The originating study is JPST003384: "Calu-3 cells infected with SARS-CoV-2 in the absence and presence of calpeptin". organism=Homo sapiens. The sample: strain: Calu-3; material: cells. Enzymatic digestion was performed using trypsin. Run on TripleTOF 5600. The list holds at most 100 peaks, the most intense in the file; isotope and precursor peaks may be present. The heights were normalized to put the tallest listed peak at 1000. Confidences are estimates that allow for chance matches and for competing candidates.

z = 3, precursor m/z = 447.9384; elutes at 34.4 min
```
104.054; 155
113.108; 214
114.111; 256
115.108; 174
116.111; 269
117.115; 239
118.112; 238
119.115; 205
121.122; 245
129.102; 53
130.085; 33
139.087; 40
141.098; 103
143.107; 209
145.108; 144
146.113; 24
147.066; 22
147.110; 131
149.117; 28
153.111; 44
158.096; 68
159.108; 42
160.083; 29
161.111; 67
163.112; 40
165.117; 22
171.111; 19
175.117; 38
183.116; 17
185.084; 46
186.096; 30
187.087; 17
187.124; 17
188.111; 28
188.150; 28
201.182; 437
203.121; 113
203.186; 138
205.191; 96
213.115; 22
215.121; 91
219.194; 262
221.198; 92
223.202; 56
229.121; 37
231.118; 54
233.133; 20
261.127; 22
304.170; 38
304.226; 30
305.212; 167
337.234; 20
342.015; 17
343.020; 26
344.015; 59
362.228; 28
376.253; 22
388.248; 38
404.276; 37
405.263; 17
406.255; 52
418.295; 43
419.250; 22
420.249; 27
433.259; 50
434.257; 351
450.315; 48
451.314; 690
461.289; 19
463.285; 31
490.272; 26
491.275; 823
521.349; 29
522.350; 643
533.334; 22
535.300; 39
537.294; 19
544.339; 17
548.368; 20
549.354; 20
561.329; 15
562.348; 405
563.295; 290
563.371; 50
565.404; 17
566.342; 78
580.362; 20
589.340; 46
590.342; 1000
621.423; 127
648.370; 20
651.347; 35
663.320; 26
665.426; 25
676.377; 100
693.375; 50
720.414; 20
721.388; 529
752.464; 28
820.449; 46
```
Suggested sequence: [iTRAQ8plex]-EGVMVAK[iTRAQ8plex]
Probability: 99%
Modifications: an iTRAQ 8-plex tag on the N-terminus and an iTRAQ 8-plex tag on K7
Formula: C45[13C]14H104N14[15N]2O16S
Mass error: -1.0 ppm
Cleavages seen: 6 of 6
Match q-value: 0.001
Precursor neutral mass: 1340.793 Da
Order taken from the database: none
Explained peaks:
- immonium M, 104.054
- reporter, 113.108
- reporter, 114.111
- reporter, 115.108
- reporter, 116.111
- reporter, 117.115
- reporter, 118.112
- reporter, 119.115
- reporter, 121.122
- internal VA, 171.111
- internal VM-CO, 203.121
- internal VM, 231.118
- tag ion, 305.212
- a1, 406.255
- b1, 434.257
- y1, 451.314
- a2, 463.285
- b2, 491.275
- y2, 522.350
- a3, 562.348
- b3, 590.342
- y3, 621.423
- b4, 721.388
- y4, 752.464
- b5, 820.449